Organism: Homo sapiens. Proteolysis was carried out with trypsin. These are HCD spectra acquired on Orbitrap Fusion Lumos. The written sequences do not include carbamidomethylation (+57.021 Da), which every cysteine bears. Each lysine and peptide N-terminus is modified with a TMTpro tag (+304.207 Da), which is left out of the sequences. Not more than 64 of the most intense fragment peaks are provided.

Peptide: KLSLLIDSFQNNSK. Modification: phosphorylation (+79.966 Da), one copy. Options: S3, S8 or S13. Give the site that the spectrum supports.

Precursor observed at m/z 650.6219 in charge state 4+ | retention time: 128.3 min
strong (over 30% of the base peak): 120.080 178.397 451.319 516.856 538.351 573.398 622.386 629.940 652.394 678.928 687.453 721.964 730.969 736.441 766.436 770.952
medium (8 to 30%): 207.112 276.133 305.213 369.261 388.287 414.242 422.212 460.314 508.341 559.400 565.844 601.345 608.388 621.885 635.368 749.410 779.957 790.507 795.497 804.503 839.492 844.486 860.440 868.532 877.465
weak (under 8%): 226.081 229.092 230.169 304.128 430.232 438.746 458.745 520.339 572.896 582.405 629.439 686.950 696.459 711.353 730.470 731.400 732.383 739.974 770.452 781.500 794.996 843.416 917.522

Position of the modification: S3. Written out: KLS[Phospho]LLIDSFQNNSK. The ion evidence from b5^2 at 622.386, b6^2 at 678.928 and b7^2 at 736.441 matches a modified S3 and not a modification on S8. When tested against y2 at 538.351, b5^2 at 622.386 and b6^2 at 678.928, the placement at S3 holds and the placement at S13 does not.

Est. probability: 0.99
Assignments:
imm(F) 120.080
int NN 229.092
int FQ 276.133
intact tag 305.213
b1^2 369.261
y5-H2O^2 438.746
y1 451.319
b3-H3PO4^2 460.314
b4-H3PO4^2 516.856
y2-H2O 520.339
y2 538.351
b4^2 565.844
b5-H3PO4^2 573.398
b5^2 622.386
b6-H3PO4^2 629.940
y3-NH3 635.368
y3 652.394
b6^2 678.928
b7-H3PO4^2 687.453
b8-H3PO4^2 730.969
b7^2 736.441
y4-NH3 749.410
y4 766.436
b8-H2O^2 770.952
b8^2 779.957
b9-H3PO4^2 804.503
b9-H2O^2 844.486
b10-H3PO4^2 868.532
y5-NH3 877.465
b10^2 917.522